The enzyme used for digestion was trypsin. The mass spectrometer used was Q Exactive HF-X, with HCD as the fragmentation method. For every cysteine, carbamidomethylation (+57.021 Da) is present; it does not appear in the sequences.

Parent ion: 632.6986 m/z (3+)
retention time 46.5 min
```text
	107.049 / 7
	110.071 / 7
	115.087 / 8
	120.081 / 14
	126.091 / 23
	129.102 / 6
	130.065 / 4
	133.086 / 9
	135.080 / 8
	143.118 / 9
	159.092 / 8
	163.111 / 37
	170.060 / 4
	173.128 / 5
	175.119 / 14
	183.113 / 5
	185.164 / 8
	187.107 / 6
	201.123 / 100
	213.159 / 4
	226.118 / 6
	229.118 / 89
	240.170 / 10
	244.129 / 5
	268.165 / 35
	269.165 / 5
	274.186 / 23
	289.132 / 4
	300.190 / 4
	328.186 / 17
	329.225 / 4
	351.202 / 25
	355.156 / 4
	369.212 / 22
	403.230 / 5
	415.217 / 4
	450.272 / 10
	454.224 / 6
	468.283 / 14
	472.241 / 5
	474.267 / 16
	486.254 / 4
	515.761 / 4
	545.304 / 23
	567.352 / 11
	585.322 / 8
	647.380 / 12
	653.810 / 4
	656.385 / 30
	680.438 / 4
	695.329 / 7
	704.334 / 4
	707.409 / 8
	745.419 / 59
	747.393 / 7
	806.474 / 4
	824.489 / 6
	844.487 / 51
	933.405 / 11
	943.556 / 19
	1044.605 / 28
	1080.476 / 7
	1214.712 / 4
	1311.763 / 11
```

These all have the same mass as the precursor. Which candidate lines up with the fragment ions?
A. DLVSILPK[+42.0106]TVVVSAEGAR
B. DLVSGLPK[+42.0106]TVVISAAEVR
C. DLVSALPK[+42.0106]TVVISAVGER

Answer: B, DLVSGLPK[+42.0106]TVVISAAEVR.

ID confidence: 99%
Peak labels: 175.119: y1 | 274.186: y2 | 403.230: y3 | 474.267: y4 | 545.304: y5 | 745.419: y7 | 844.487: y8 | 943.556: y9 | 1044.605: y10 | 1214.712: y11 | 1311.763: y12 | 656.385: y12++ | 229.118: b2 | 328.186: b3 | 415.217: b4 | 472.241: b5 | 585.322: b6 | 647.380: y12-H2O++ | 201.123: a2 | 300.190: a3 | 185.164: internal LV-CO | 187.107: internal VS | 213.159: internal LV | 226.118: internal VSG-H2O | 240.170: internal PK[+42.0106]-CO | 244.129: internal VSG | 268.165: internal PK[+42.0106] | 351.202: internal PK[+42.0106]T-H2O | 369.212: internal PK[+42.0106]T | 468.283: internal PK[+42.0106]TV | 567.352: internal PK[+42.0106]TVV | 680.438: internal PK[+42.0106]TVVI | 126.091: Imm-K(ac)-NH3 | 143.118: Imm-K(ac)